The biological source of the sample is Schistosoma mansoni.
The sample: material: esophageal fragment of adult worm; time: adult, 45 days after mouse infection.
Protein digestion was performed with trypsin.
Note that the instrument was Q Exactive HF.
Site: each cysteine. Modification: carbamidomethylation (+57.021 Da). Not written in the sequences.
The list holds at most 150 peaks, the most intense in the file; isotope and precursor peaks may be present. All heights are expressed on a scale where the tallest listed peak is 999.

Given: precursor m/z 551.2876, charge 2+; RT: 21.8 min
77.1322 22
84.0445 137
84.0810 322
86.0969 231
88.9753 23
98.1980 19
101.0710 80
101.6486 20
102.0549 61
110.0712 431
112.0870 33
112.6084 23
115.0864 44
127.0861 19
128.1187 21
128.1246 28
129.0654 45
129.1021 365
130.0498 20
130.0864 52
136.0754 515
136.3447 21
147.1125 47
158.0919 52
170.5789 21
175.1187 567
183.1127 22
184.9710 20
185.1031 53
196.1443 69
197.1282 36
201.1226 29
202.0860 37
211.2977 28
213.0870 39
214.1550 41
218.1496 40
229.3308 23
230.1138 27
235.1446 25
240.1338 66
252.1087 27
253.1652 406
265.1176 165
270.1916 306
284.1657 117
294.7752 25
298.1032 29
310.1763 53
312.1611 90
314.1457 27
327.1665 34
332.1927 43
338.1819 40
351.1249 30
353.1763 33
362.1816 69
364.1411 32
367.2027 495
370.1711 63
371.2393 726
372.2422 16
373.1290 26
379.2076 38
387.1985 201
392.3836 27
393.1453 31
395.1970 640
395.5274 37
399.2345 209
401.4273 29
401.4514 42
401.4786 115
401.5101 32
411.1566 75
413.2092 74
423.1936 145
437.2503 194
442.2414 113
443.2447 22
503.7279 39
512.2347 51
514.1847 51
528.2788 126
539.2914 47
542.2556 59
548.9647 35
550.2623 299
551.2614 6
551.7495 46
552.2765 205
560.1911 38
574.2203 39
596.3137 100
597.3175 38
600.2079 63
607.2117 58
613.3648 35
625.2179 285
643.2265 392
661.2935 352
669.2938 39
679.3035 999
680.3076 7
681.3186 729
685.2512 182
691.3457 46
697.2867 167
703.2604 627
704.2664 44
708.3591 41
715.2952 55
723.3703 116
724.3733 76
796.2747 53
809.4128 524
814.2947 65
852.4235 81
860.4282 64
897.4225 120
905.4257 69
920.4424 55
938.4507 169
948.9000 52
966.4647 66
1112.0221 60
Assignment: QIHYVENAK
Confidence in the match: 0.90
Modified residues: none; Chemical formula: C49H76N14O15; Theoretical neutral mass: 1100.5615 Da; Matched intensity: 18%; Bonds covered: 5 of 8; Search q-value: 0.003; Source protein: Putative macroglobulin/complement (A0A3Q0KJ08); Location: 1888-1896; Species: Schistosoma mansoni; Measured neutral mass: 1100.561 Da
Explained peaks: imm E-H2O 84.0445, imm K-NH3 84.0810, imm L/I 86.0969, a1 101.0710, imm E 102.0549, imm H 110.0712, y1-H2O 129.1021, y1-NH3 130.0864, imm Y 136.0754, y1 147.1125, y2-NH3 201.1226, a2 214.1550, y2 218.1496, y3 332.1927, y6^2 362.1816, b3 379.2076, y6 723.3703, y6+i 724.3733, y7 860.4282
Probably co-isolated: YEKEDVYR (2+, m/z 551.26): y1 175.1187, y2 338.1819, y3 437.2503, y4 552.2765, y5 681.3186, y6 809.4128, y7 938.4507